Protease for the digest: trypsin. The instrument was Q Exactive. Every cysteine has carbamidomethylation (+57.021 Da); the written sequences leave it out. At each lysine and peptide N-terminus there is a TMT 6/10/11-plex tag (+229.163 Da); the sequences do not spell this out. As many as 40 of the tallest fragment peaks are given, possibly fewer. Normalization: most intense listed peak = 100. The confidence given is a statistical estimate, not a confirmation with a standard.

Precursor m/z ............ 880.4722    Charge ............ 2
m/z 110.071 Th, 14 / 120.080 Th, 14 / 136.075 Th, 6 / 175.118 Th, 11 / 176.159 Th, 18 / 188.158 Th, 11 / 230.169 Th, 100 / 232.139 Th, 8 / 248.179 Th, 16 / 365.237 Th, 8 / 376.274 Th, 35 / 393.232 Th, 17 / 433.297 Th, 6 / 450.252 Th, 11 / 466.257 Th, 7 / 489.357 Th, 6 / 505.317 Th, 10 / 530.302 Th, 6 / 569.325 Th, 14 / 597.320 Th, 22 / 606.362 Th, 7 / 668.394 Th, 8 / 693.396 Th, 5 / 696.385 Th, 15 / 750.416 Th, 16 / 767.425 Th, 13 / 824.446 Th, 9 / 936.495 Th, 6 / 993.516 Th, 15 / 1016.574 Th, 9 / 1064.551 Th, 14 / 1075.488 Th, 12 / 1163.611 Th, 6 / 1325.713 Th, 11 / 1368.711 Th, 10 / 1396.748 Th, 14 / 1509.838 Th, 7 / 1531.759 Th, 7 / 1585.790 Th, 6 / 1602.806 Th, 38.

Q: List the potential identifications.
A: YGFVAGWGSTEK (0.99)

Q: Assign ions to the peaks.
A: imm. F = 120.080, imm. Y = 136.075, whole tag = 230.169, a1 = 365.237, y1 = 376.274, b1 = 393.232, b2 = 450.252, y2 = 505.317, a3 = 569.325, b3 = 597.320, y3 = 606.362, a4 = 668.394, y4 = 693.396, b4 = 696.385, y5 = 750.416, b5 = 767.425, b6 = 824.446, y6 = 936.495, y7 = 993.516, y8 = 1064.551, y9 = 1163.611

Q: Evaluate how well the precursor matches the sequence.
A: Calculation gives m/z 880.4746, hence an error of -2.7 ppm.

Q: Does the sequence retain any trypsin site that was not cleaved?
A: No missed sites.